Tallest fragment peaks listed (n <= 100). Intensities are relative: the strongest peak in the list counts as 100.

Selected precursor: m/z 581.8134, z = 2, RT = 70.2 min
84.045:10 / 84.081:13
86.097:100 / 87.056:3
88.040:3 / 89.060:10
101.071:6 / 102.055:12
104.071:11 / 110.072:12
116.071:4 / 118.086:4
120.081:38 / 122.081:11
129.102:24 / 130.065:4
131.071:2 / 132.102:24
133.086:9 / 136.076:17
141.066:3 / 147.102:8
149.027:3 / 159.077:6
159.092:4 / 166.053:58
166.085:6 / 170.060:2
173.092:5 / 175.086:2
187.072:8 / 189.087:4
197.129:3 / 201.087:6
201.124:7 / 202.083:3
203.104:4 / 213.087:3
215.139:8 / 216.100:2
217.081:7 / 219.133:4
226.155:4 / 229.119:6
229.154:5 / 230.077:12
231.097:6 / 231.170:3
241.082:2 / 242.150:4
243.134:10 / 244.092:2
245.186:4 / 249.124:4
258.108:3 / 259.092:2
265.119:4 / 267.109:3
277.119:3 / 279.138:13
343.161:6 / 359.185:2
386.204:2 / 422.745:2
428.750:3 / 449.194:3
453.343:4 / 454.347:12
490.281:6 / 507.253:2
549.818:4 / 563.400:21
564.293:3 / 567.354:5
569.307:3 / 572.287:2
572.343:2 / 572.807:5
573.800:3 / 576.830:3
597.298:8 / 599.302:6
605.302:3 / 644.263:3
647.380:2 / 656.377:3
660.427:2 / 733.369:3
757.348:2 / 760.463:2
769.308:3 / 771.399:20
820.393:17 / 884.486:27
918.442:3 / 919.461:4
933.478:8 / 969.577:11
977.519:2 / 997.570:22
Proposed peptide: TERIGVDLIM[+15.9949]
Assignment confidence: 0.95
Not ruled out: none in contention
Formula: C49H87N13O17S | Theoretical neutral mass: 1161.6064 Da | Mass error: +5.1 ppm | Matched intensity: 39% | Bonds covered: 5 of 9 | From protein: Eukaryotic translation initiation factor 3 subunit F (EIF3F, O00303) | Protein positions: 244-253 | Taxon: Homo sapiens
Ions assigned: imm. E-H2O 84.05, imm. L/I 86.10, imm. D 88.04, imm. E 102.06, y1 166.05, a2 203.10, b2-H2O 213.09, y2-CH4SO 215.14, b2 231.10, y2 279.14, b7(2+) 386.20, b9-H2O(2+) 490.28, y4 507.25, parent-H2O(2+) 572.81, b6 656.38, b7 771.40, b8 884.49, a9 969.58, b9 997.57

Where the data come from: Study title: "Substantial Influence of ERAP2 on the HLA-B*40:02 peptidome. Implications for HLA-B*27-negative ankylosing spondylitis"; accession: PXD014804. Sampled organism(s): Homo sapiens. The workflow contained no protease digestion step. Recorded with HCD fragmentation (instrument: Q Exactive).